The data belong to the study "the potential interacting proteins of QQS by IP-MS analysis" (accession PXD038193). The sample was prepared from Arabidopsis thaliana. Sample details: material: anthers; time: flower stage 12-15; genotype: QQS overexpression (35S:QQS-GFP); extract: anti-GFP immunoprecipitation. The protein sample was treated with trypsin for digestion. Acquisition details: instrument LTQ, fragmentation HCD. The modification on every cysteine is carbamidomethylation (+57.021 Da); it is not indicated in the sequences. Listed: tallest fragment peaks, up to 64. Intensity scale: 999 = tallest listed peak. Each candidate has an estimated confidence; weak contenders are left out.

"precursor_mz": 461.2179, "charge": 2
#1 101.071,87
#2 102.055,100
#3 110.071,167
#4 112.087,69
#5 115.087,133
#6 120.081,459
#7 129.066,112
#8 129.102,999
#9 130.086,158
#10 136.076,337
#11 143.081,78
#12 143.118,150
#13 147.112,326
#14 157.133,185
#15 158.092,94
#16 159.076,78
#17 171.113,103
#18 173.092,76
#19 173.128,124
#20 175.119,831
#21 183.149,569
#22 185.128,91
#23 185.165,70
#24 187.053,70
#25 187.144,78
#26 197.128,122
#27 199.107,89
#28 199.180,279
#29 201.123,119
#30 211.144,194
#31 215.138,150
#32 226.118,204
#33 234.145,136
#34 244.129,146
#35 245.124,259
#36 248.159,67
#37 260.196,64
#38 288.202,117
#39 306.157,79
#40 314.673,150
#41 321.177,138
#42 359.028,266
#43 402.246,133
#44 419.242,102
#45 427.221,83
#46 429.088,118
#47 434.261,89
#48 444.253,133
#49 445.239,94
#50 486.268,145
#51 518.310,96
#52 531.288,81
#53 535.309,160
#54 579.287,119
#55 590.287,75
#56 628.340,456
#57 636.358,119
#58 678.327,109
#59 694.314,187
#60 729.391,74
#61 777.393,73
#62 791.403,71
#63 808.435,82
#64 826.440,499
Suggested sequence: AGDCVLMR, medium, 75% / another sequence or form, very low, 25%
Precursor neutral mass: 920.421 Da
Assignments:
175.119 y1
306.157 y2
419.242 y3
518.310 y4
129.066 b2
158.092 y1-NH3
101.071 a2
112.087 imm. R-NH3